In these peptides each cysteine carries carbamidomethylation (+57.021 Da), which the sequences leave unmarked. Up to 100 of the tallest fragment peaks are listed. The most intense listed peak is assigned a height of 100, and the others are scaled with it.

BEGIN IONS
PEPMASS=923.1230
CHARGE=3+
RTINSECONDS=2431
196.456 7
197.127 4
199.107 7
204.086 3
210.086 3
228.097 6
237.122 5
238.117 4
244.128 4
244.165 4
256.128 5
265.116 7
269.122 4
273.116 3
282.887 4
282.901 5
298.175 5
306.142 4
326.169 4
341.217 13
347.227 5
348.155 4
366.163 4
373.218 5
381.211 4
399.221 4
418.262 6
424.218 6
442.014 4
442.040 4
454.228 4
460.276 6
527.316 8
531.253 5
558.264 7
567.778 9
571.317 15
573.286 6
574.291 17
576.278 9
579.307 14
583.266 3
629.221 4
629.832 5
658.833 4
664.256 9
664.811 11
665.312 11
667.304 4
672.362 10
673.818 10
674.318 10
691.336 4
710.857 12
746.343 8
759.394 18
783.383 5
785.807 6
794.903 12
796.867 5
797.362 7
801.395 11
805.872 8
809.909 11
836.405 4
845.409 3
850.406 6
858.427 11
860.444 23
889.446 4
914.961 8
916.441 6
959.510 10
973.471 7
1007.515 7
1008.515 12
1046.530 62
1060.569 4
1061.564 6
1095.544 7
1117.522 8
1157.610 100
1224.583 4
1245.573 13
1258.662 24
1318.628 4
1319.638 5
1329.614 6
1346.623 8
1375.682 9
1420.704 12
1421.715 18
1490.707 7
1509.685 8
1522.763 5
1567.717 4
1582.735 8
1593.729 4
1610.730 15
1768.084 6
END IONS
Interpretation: ASSATRPSSAGSGQTYTPTVTSTPTPTR (0.99)
Monoisotopic mass: 2766.3420 Da | Explained intensity: 54% | Bond coverage: 16 of 27 | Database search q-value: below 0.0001 | Organism: Sparus aurata | Observed mass: 2766.347 Da | Order not shown by the fragments: A1-R6, P7-S9, S12-G13, P24-T25, P26-R28
Fragment annotation: y(3) 373.218, y(5) 571.317, y(6) 672.362, y(7) 759.394, y(8) 860.444, y(9) 959.510, y(10) 1060.569, y(11) 1157.610, y(11)^2 579.307, y(12) 1258.662, y(12)^2 629.832, y(13) 1421.715, y(14) 1522.763, b(6) 574.291, b(9) 845.409, b(10) 916.441, b(11) 973.471, b(13) 1117.522, b(14) 1245.573, b(15) 1346.623, b(15)^2 673.818, b(16) 1509.685, b(17) 1610.730, b(17)^2 805.872, b(3)-H2O 228.097, b(15)-NH3 1329.614, b(15)-H2O^2 664.811, b(16)-H2O^2 746.343, b(17)-H2O^2 796.867, b(17)-NH3^2 797.362, a(15) 1318.628, a(17) 1582.735, internal TP 199.107, internal TY-CO 237.122, internal TY 265.116, internal SGQ 273.116, internal PTV 298.175, internal TYT-H2O 348.155, internal TYT 366.163, internal TPTV 399.221, b(15)-H2O^2 isotope 665.312, b(15)^2 isotope 674.318, a(15) isotope 1319.638

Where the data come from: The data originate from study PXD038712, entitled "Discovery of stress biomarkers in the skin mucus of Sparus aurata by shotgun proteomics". The specimen is from Sparus aurata. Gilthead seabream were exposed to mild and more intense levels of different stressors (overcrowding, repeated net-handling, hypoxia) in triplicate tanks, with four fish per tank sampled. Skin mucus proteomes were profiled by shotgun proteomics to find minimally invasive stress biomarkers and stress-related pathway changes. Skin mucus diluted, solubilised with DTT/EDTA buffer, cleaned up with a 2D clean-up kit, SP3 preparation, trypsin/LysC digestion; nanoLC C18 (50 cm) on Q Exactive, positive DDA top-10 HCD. Sample conditions: material: skin mucus; treatment: hypoxia. Enzymatic digestion was performed using trypsin. The measurements were made on Q Exactive.